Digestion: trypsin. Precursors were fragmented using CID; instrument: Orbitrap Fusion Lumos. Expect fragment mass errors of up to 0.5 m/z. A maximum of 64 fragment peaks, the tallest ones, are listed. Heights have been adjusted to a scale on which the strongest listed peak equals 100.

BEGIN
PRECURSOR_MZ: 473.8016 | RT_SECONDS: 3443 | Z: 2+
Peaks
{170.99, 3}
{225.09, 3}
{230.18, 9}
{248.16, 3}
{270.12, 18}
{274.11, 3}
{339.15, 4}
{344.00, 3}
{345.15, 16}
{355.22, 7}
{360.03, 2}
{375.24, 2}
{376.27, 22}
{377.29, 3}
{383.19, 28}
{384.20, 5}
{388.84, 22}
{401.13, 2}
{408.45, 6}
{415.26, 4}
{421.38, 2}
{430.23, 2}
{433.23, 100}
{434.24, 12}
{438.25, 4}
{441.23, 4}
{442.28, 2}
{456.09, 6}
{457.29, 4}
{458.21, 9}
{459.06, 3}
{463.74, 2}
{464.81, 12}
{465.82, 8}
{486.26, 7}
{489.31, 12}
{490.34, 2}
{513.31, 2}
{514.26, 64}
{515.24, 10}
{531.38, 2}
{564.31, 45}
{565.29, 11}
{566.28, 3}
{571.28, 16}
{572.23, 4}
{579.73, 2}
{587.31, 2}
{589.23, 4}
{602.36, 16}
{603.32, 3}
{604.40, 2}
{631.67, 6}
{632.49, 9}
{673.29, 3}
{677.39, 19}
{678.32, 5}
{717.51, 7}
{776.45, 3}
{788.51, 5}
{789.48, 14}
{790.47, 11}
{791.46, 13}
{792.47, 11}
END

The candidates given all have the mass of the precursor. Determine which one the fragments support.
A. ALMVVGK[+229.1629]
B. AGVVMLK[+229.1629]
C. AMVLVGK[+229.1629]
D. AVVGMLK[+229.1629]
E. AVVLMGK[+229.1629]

Answer: E

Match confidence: very high
Labelled peaks:
  433.23 y(2)
  514.26 b(5)
  564.31 y(3)
  383.19 b(4)
  388.84 y(5)^2+
  376.27 y(1)
  677.39 y(4)
  270.12 b(3)
  571.28 b(6)
  434.24 y(2) isotope
  464.81 precursor-H2O^2+
  565.29 y(3) isotope
  515.24 b(5) isotope
  486.26 a(5)
  355.22 a(4)
  384.20 b(4) isotope
  678.32 y(4) isotope
  572.23 b(6) isotope
  339.15 y(4)^2+
  438.25 y(6)^2+
  415.26 y(2)-H2O
  170.99 b(2)
  377.29 y(1) isotope
  776.45 y(5)